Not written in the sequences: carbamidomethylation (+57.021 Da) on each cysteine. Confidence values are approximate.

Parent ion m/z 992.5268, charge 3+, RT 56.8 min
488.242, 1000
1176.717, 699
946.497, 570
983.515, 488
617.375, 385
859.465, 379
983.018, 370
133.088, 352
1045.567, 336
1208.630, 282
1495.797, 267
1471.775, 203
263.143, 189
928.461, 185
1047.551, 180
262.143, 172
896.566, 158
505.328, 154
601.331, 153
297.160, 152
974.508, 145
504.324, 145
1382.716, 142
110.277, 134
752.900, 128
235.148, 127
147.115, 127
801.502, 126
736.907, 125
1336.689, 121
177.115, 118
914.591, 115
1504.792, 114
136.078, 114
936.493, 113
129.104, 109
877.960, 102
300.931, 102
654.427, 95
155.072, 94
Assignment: AKDLLLEIGLEEM(+15.99)PAQYVSPSSEQLAK
Posterior probability: 90%
Modifications: oxidation on M13
Formula: C131H215N31O45S
Monoisotopic mass: 2974.5209 Da
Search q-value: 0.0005
Protein: Glycine--tRNA ligase beta subunit (glyS, A0AAW8RCC2)
Location: 2-28
Observed mass: 2974.559 Da
Residues whose order the peaks leave open: A1-L6, E7-I8, G9-M13, P14-A15, P20-A26
Fragment assignments:
129.104: y1-H2O+
136.078: imm. Y
147.115: y1+
297.160: b3-H2O+
654.427: b6+
752.900: y14++
859.465: y8+
896.566: b8+
946.497: y9+
1045.567: y10+
1208.630: y11+
1336.689: y12+
1471.775: b13+
1504.792: y14+

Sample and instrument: Sample details: material: bacterial cells; medium: meat simulation medium; time: exponential growth phase. The proteins had been digested by trypsin. How were the spectra acquired? On Q Exactive HF-X, using HCD.